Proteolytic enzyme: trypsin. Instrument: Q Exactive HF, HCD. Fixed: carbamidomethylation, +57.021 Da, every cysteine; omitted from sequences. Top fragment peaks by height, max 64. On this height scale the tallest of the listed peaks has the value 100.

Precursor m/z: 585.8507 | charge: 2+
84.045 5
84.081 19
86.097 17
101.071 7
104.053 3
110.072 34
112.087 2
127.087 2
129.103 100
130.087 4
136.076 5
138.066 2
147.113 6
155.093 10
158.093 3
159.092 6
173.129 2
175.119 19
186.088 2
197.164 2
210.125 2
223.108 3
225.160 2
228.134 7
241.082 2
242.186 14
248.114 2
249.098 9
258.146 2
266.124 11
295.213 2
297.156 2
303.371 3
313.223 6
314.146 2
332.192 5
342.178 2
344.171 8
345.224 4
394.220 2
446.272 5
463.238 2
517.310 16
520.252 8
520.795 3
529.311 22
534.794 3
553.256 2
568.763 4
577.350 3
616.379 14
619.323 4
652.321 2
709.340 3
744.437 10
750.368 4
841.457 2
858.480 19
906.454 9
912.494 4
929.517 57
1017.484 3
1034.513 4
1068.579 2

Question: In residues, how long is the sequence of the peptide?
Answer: Number of residues: 11.

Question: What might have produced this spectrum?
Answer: LKANQVATGIR
Match probability: 99%

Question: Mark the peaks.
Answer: imm. Q-NH3 = 84.05, imm. K-NH3 = 84.08, imm. L/I = 86.10, imm. Q = 101.07, imm. R-NH3 = 112.09, y1-NH3 = 158.09, y1 = 175.12, b2-NH3 = 225.16, b2 = 242.19, b3-H2O = 295.21, b3 = 313.22, internal-ANQ = 314.15, internal-NQV = 342.18, y3 = 345.22, y4 = 446.27, y5 = 517.31, y10-NH3++ = 520.80, y10++ = 529.31, y6 = 616.38, y7 = 744.44, y8-NH3 = 841.46, y8 = 858.48, y9-NH3 = 912.49, y9 = 929.52

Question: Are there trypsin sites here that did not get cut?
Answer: 1, namely after K2.

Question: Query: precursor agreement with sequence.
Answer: The theoretical value, m/z 585.8513, yields a relative error of -1.0 ppm.

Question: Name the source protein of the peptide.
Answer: Scinderin (SCIN, Q9Y6U3), residues 188 to 198.